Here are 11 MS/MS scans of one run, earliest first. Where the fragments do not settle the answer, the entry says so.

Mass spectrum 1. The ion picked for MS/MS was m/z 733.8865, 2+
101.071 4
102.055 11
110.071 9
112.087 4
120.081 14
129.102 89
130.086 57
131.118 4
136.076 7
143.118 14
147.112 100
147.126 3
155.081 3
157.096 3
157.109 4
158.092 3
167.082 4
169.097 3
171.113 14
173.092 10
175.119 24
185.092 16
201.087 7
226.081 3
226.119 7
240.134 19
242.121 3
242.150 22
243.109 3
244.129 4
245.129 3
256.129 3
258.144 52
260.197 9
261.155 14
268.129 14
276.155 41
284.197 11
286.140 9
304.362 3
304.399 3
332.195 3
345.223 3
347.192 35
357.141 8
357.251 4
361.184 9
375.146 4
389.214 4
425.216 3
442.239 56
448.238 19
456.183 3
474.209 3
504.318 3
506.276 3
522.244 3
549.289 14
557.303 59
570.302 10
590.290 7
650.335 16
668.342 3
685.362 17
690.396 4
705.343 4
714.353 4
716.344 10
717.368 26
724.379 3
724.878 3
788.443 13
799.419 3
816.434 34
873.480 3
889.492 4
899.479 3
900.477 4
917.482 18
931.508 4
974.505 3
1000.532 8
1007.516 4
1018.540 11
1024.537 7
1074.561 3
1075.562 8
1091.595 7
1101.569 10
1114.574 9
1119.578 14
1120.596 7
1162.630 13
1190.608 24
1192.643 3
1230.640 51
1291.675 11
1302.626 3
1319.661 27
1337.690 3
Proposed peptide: RLGDQFVTTTAEK as its M+1 isotope
Assignment confidence: 0.99
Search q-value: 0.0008
Marked peaks: immonium Q (101.07), immonium E (102.06), immonium R-NH3 (112.09), immonium F (120.08), y1-H2O (129.10), y1-NH3 (130.09), internal LG-CO (143.12), y1 (147.11), internal TA-H2O (155.08), internal LG (171.11), internal TA (173.09), internal AE (201.09), y2-H2O (258.14), y2 (276.16), internal LGD (286.14), y3 (347.19), b4-NH3 (425.22), b4 (442.24), y4 (448.24), y5 (549.29), b5 (570.30), y6 (650.34), b6 (717.37), prec-H2O++ (724.38), prec-NH3++ (724.88), a7 (788.44), b7-NH3 (799.42), b7 (816.43), a8 (889.49), b8-H2O (899.48), b8-H2O isotope (900.48), b8 (917.48), b9-H2O (1000.53), y9-NH3 (1007.52), b9 (1018.54), y9 (1024.54), b10-H2O (1101.57), b10 (1119.58), b11 (1190.61), b12-NH3 (1302.63), b12 (1319.66)

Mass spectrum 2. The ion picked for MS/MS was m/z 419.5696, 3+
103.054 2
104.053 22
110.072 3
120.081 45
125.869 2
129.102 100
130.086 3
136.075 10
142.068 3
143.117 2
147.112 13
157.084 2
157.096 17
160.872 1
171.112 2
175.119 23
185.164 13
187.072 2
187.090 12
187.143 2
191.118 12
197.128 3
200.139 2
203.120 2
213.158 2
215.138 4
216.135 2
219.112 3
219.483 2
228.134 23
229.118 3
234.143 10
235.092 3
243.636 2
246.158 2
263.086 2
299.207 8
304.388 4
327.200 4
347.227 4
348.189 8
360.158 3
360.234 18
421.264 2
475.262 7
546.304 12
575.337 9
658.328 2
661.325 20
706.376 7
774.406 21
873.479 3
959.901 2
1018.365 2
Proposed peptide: GVGGLVLDAN[Deamidated]GKR
Assignment confidence: 0.99
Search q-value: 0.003
Marked peaks: a2 (129.10), internal GL-CO (143.12), b2 (157.10), internal GL (171.11), y1 (175.12), internal LV-CO (185.16), internal DA (187.07), internal LV (213.16), internal GGL (228.13), internal LD (229.12), internal VGGL (327.20), y3 (360.23), y4 (475.26), y5 (546.30), y6 (661.33), y7 (774.41), y8 (873.48)

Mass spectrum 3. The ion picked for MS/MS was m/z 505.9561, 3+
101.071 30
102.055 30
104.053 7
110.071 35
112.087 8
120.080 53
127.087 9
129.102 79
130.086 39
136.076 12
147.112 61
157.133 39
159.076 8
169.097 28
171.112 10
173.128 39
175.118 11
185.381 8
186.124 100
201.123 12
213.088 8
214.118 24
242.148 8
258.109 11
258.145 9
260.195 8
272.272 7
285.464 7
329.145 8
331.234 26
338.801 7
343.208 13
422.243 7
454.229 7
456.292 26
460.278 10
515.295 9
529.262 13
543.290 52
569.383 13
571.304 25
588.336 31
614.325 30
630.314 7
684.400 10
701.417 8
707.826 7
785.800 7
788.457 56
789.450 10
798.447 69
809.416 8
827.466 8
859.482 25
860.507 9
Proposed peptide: RKEEIASLQEALK as its M+1 isotope
Assignment confidence: 0.99
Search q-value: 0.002
Marked peaks: immonium Q (101.07), immonium E (102.06), immonium R-NH3 (112.09), y1-H2O (129.10), y1-NH3 (130.09), y1 (147.11), y2 (260.20), internal QEA (329.15), y3 (331.23), y4 (460.28), a4 (515.30), b4 (543.29), y5-NH3 (571.30), y5 (588.34), y6-NH3 (684.40), y6 (701.42), y7 (788.46), y8 (859.48)

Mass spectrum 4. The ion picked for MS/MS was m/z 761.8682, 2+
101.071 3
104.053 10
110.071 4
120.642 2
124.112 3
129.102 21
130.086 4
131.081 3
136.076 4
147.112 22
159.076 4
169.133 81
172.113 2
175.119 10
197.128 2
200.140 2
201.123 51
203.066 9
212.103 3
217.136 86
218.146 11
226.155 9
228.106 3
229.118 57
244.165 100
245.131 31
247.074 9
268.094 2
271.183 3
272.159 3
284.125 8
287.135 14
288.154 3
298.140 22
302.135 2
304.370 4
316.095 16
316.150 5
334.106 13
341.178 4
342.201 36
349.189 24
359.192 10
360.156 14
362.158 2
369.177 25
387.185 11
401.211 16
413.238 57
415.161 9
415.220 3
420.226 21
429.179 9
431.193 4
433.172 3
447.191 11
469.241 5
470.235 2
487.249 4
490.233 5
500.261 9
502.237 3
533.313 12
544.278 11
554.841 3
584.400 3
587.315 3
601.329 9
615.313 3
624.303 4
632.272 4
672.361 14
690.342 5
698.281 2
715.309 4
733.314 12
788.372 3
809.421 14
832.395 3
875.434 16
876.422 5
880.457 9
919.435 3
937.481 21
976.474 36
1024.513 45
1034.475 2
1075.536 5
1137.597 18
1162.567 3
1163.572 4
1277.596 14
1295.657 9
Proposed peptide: IMDSVTGQTVMDPK as its M+1 isotope
Assignment confidence: 0.99
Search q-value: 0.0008
Marked peaks: immonium Q (101.07), immonium M (104.05), y1-H2O (129.10), y1-NH3 (130.09), y1 (147.11), a2 (217.14), y2-H2O (226.16), y2 (244.17), b2 (245.13), internal DSV-H2O (284.13), internal TGQ (287.14), internal SVT (288.15), internal DSV (302.14), internal MDS-H2O (316.10), internal MDS (334.11), y3-H2O (341.18), y3 (359.19), b3 (360.16), b4-H2O (429.18), internal MDSV (433.17), b4 (447.19), y4 (490.23), y6 (690.34), b8 (832.40), y8 (875.43), y9 (976.47), y10 (1075.54), y11 (1162.57), y11 isotope (1163.57), y12 (1277.60)

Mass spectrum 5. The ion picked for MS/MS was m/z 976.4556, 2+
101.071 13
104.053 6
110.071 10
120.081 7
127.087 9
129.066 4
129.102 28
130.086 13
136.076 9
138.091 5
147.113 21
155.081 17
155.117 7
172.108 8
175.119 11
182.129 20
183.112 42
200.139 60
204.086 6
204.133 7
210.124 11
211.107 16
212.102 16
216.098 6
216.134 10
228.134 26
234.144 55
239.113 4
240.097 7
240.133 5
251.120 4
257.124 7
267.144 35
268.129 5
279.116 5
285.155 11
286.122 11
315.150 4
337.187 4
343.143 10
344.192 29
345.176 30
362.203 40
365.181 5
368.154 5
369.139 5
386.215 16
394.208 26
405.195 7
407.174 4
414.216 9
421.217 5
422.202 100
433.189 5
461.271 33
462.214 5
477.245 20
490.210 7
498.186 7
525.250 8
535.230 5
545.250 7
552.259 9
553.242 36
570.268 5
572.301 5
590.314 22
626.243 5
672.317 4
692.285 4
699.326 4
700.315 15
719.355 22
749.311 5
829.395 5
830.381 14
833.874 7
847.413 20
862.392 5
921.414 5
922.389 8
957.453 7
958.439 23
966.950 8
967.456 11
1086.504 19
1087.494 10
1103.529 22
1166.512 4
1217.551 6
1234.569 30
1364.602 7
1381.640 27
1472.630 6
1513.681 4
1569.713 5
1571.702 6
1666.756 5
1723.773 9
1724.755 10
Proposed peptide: QVGPGMFMQQQEEVQSK as its M+1 isotope
Assignment confidence: 0.99
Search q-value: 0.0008
Marked peaks: a1 (101.07), immonium M (104.05), immonium F (120.08), internal GP-CO (127.09), y1-H2O (129.10), y1-NH3 (130.09), y1 (147.11), internal GP (155.08), a2 (200.14), b2-H2O (210.12), b2-NH3 (211.11), internal GPG (212.10), internal QS (216.10), y2-H2O (216.13), b2 (228.13), y2 (234.14), internal MF-CO (251.12), internal QQ (257.12), b3-H2O (267.14), b3-NH3 (268.13), internal MF (279.12), b3 (285.16), internal PGM (286.12), internal GPGM (343.14), y3-H2O (344.19), y3-NH3 (345.18), y3 (362.20), b4-NH3 (365.18), internal FMQ (407.17), b5-H2O (421.22), b5-NH3 (422.20), internal PGMF (433.19), y4 (461.27), internal FMQQ (535.23), b6-H2O (552.26), b6-NH3 (553.24), b6 (570.27), y5-H2O (572.30), y5 (590.31), internal PGMFMQ (692.29), b7-H2O (699.33), b7-NH3 (700.32), y6 (719.36), y14++ (833.87), y7 (847.41), y15++ (862.39), y8-H2O (957.45), prec-H2O++ (966.95), prec-H2O++ isotope (967.46), y9 (1103.53), y10-NH3 (1217.55), y10 (1234.57), y11-NH3 (1364.60), y11 (1381.64), b13-H2O (1472.63), y13 (1569.71), b14-H2O (1571.70), y14 (1666.76), y15 (1723.77)

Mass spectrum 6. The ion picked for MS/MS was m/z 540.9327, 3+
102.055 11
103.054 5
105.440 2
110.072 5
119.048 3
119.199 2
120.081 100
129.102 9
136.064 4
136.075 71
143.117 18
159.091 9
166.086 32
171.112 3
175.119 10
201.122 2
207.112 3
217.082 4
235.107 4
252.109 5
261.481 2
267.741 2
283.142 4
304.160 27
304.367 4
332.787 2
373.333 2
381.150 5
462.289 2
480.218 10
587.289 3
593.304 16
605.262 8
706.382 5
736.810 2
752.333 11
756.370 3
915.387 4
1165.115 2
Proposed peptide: no peptide assigned

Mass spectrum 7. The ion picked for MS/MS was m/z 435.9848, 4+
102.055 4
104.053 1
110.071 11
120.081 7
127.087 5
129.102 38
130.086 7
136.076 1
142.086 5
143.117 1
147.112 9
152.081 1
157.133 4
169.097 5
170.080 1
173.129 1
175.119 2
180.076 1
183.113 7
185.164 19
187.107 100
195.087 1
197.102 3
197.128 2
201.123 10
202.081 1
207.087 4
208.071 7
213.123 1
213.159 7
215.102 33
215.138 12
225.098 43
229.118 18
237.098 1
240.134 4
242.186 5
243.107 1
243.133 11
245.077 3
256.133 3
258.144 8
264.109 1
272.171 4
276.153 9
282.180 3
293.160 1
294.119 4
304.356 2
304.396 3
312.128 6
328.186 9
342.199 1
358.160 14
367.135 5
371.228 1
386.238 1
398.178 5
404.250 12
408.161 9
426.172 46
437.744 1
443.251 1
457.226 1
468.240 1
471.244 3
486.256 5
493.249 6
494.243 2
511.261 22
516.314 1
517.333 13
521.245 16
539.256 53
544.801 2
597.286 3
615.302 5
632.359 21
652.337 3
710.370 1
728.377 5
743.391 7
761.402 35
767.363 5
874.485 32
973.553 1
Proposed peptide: SHSGGILDVLEDLKEK as its M+1 isotope
Assignment confidence: 0.99
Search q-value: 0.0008
Marked peaks: immonium E (102.06), immonium H (110.07), y1-H2O (129.10), y1-NH3 (130.09), y1 (147.11), internal VL-CO (185.16), internal DV-CO (187.11), a2 (197.10), internal LD-CO (201.12), internal SGG (202.08), b2-H2O (207.09), internal VL (213.16), internal DV (215.10), internal LE-CO (215.14), b2 (225.10), internal LD (229.12), internal LK (242.19), internal LE (243.13), internal ED (245.08), y2-H2O (258.14), y2 (276.15), b3-H2O (294.12), b3 (312.13), internal LDV (328.19), internal ILD (342.20), internal LED (358.16), internal LKE (371.23), y3-H2O (386.24), a5 (398.18), y3 (404.25), b5-H2O (408.16), b5 (426.17), y7++ (437.74), internal DVLE (457.23), internal LEDL (471.24), internal EDLK (486.26), a6 (511.26), y4 (517.33), b6-H2O (521.25), b6 (539.26), y5 (632.36), b7 (652.34), y6-H2O (743.39), y6 (761.40), b8 (767.36), y7 (874.49), y8 (973.55)

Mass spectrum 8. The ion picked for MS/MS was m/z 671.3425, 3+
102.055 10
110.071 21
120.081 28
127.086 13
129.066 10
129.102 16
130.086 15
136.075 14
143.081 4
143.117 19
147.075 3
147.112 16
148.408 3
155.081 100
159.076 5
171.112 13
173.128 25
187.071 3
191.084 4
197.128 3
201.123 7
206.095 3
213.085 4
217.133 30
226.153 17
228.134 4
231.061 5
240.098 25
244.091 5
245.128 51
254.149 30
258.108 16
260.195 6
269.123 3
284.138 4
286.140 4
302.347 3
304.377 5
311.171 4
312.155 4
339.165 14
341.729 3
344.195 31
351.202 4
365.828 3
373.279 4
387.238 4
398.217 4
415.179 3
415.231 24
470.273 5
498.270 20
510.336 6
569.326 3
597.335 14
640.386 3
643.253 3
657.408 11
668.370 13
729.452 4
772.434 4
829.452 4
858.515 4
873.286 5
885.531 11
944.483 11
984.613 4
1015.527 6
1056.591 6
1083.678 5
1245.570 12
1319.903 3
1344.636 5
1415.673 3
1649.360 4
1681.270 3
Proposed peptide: PGVPFVAVDDADGDFHILK
Assignment confidence: 0.99
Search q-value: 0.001
Marked peaks: immonium H (110.07), immonium F (120.08), a2 (127.09), y1-H2O (129.10), y1-NH3 (130.09), internal VA-CO (143.12), y1 (147.11), b2 (155.08), internal DA-CO (159.08), internal VA (171.11), internal DA (187.07), internal VP (197.13), internal PF-CO (217.13), a3 (226.15), internal DD (231.06), internal ADG (244.09), internal PF (245.13), b3 (254.15), y2 (260.20), internal AVD (286.14), internal VPF (344.20), b4 (351.20), y3 (373.28), internal FHI (398.22), y7++ (415.23), a5 (470.27), b5 (498.27), y4 (510.34), b6 (597.34), y5-NH3 (640.39), y5 (657.41), b7 (668.37), y6 (772.43), y7 (829.45), y8 (944.48), y9 (1015.53), y11 (1245.57), y12 (1344.64), y13 (1415.67)

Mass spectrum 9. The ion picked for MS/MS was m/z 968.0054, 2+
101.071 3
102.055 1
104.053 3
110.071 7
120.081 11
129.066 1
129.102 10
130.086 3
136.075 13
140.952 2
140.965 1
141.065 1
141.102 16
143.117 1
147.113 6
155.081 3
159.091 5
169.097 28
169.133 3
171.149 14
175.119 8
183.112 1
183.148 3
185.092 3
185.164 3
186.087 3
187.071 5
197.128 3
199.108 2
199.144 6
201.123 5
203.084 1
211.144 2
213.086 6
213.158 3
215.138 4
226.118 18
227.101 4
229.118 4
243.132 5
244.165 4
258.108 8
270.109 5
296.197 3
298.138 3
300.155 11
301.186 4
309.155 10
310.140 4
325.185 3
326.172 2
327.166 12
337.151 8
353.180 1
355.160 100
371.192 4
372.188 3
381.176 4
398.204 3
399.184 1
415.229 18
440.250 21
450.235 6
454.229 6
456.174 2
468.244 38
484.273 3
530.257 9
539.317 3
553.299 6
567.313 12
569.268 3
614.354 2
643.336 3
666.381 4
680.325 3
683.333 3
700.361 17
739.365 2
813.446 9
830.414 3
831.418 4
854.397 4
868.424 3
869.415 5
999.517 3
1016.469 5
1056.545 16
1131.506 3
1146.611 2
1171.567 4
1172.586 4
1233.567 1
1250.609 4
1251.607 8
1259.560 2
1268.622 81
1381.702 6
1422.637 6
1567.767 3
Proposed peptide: VVPADAIPDGWLGLDNGPK as its M+1 isotope
Assignment confidence: 0.99
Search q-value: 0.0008
Marked peaks: y1-H2O (129.10), y1-NH3 (130.09), y1 (147.11), immonium W (159.09), a2 (171.15), b2 (199.14), y2 (244.17), internal ADA (258.11), internal PDG (270.11), b3 (296.20), internal DAI (300.16), y3 (301.19), internal IPD (326.17), internal PADA (355.16), internal ADAI (371.19), y4-NH3 (398.20), y4 (415.23), internal PADAI (468.24), y5 (530.26), b6 (553.30), internal PDGWL (569.27), y6 (643.34), b7 (666.38), y7-NH3 (683.33), y7 (700.36), y8 (813.45), y17++ (868.42), y9 (999.52), y10 (1056.55), y11 (1171.57), y12-H2O (1250.61), y12-NH3 (1251.61), y12 (1268.62), y13 (1381.70), y15 (1567.77)

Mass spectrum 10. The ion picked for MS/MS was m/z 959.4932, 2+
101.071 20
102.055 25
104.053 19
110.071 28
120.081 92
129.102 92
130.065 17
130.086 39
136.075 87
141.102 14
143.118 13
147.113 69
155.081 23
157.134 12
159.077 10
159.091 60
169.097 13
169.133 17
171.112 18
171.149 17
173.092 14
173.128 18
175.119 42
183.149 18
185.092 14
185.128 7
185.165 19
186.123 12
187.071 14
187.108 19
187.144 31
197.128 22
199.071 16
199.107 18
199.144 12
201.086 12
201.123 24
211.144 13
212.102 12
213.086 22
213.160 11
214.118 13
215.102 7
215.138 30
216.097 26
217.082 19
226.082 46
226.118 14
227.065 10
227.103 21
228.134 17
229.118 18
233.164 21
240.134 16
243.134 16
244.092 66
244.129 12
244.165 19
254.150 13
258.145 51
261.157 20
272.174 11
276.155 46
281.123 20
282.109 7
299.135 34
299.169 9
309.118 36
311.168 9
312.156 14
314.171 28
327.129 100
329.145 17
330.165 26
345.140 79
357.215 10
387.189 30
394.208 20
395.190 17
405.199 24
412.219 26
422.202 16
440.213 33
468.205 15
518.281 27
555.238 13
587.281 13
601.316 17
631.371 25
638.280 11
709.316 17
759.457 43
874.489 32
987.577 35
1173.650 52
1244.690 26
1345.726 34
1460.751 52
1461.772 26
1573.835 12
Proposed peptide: unidentified

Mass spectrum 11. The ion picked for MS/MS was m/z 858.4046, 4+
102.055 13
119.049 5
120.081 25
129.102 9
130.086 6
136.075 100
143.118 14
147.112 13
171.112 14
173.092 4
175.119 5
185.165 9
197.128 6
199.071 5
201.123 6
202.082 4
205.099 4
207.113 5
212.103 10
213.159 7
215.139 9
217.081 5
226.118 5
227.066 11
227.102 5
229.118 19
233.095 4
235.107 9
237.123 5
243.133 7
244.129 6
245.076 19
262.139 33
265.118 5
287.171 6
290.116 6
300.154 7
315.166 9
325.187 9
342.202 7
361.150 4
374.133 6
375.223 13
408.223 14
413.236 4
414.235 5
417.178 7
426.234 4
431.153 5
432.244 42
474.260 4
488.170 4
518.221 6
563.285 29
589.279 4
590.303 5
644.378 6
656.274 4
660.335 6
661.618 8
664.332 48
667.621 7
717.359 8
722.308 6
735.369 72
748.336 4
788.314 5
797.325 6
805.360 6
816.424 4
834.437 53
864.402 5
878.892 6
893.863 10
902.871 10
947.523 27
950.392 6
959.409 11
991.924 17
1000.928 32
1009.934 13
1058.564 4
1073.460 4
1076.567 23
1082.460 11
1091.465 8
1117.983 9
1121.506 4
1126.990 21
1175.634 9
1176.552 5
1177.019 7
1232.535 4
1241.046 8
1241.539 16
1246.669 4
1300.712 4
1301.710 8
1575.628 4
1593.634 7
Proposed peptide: EDFGGPESAWHGHADPNLTYAVELVATMGLDK as its M+3 isotope
Assignment confidence: 0.99
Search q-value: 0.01
Marked peaks: a1 (102.06), immonium F (120.08), y1-H2O (129.10), y1-NH3 (130.09), immonium Y (136.08), internal AV-CO (143.12), y1 (147.11), internal AV (171.11), internal AT (173.09), internal LV-CO (185.17), internal LT-H2O (197.13), internal VE-CO (201.12), internal TM-CO (205.10), internal YA-CO (207.11), internal PN (212.10), internal LV (213.16), internal LT (215.14), a2 (217.08), b2-H2O (227.07), internal PE (227.10), internal VE (229.12), internal TM (233.10), internal YA (235.11), internal TY-CO (237.12), internal EL (243.13), y2-H2O (244.13), b2 (245.08), y2 (262.14), internal TY (265.12), internal TMG (290.12), internal AVE (300.15), internal PNL (325.19), internal VEL (342.20), b3-H2O (374.13), y3 (375.22), internal AVEL (413.24), y4-H2O (414.24), internal MGLD (417.18), internal PNLT (426.23), b4-H2O (431.15), y4 (432.24), y9++ (474.26), internal WHGH (518.22), y5 (563.29), internal PNLTYA (660.34), y6 (664.33), y7-H2O (717.36), y7 (735.37), b15-H2O++ (788.31), b15++ (797.33), y8-H2O (816.42), y8 (834.44), b17-H2O++ (893.86), b17++ (902.87), y9 (947.52), b18++ (959.41), b19-H2O++ (1000.93), b19++ (1009.93), y10 (1076.57), b20-H2O++ (1082.46), b20++ (1091.47), b21-H2O++ (1117.98), b21++ (1126.99), y11 (1175.63), b23-NH3++ (1232.54), b23++ (1241.05), b23++ isotope (1241.54), y12 (1246.67), b15-H2O (1575.63), b15 (1593.63)

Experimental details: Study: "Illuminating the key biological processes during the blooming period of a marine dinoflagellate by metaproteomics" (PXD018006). Sample: Prorocentrum donghaiense. Metaproteomic comparison of field-collected cells of the bloom-forming marine dinoflagellate Prorocentrum donghaiense at non-bloom, mid-bloom and late-bloom stages, asking how high biomass growth is sustained under low CO2 and inorganic nutrients. The deposited runs appear to be high-pH fractions of peptide samples. Conditions of this sample: material: cells (field phytoplankton); setting: coastal sea, dinoflagellate bloom area; extract: tryptic peptides, high-pH reversed-phase fraction. Protease used: trypsin. Setup: Q Exactive HF, HCD.